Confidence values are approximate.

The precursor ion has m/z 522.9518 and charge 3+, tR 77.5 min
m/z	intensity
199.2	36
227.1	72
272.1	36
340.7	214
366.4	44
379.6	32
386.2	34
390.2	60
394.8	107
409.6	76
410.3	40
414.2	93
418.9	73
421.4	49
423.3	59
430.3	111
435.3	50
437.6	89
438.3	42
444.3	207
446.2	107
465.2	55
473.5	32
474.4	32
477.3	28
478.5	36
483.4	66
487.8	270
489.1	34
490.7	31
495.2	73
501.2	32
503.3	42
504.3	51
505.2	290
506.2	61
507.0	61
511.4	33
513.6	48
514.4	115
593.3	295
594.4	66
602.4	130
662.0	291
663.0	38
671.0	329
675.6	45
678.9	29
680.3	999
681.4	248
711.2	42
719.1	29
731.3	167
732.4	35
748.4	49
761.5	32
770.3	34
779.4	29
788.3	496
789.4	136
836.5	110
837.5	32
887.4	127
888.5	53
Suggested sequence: ILFEVEGVSFDIAK, 99%
Precursor error: -0.3 ppm
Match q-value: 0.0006
Order taken from the database: F3-E4, D11-K14
Peak annotations:
* 199.2 = a2
* 227.1 = b2
* 340.7 = y6++
* 390.2 = y7++
* 394.8 = b7++
* 418.9 = y8++
* 444.3 = b8++
* 446.2 = y4
* 483.4 = y9++
* 487.8 = b9++
* 503.3 = b4
* 593.3 = y5
* 594.4 = y5 isotope
* 602.4 = b5
* 662.0 = y12-H2O++
* 671.0 = y12++
* 680.3 = y6
* 681.4 = y6 isotope
* 731.3 = b6
* 732.4 = b6 isotope
* 770.3 = b7-H2O
* 779.4 = y7
* 788.3 = b7
* 789.4 = b7 isotope
* 836.5 = y8
* 837.5 = y8 isotope
* 887.4 = b8
* 888.5 = b8 isotope

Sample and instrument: The peptides result from digestion with trypsin. MS instrument: LTQ Orbitrap Velos | fragmentation: CID. Low-resolution MS/MS; allow 0.5 m/z on fragment masses.